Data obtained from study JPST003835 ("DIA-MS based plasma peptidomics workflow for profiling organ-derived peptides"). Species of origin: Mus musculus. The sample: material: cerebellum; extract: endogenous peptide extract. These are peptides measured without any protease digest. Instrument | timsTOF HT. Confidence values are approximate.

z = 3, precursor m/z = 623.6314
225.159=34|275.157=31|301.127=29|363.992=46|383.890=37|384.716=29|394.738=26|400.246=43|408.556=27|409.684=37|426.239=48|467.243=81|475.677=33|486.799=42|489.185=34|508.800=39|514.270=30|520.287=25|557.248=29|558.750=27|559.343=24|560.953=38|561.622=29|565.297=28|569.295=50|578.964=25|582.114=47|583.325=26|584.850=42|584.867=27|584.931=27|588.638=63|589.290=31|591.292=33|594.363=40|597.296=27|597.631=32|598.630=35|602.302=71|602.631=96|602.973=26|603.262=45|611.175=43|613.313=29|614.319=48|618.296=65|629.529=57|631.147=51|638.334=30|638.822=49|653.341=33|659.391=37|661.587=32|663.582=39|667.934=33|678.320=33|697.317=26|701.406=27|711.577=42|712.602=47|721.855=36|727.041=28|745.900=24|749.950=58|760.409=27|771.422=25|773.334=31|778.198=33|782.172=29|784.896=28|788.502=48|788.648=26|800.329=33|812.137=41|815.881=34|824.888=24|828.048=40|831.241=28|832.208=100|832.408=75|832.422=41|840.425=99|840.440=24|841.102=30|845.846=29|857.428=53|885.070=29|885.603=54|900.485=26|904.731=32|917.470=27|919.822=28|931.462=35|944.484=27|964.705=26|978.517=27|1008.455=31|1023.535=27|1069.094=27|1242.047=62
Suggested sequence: [Acetyl]-M[Oxidation]NWNKGGPGTKRGFGFG [0.90]
Elemental formula: C83H121N25O23S
Theoretical neutral mass: 1867.8788 Da
Error: -3.4 ppm
Share of listed intensity explained: 11%
Bonds covered: 5 of 16
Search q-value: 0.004
Protein match: ATP-dependent RNA helicase DDX42 (Ddx42, Q810A7)
Location: 1-17
Neutral mass: 1867.872 Da
Stretches of unproven order: N2-K5, P8-T10, K11-G13, F14-G17
What each peak is: y7++ = 384.716; y10 = 1023.535; y12++ = 569.295; y16++ = 840.425; b13++ = 721.855; parent-CH4SO+++ = 602.302; parent-CH4SO+++ isotope = 602.631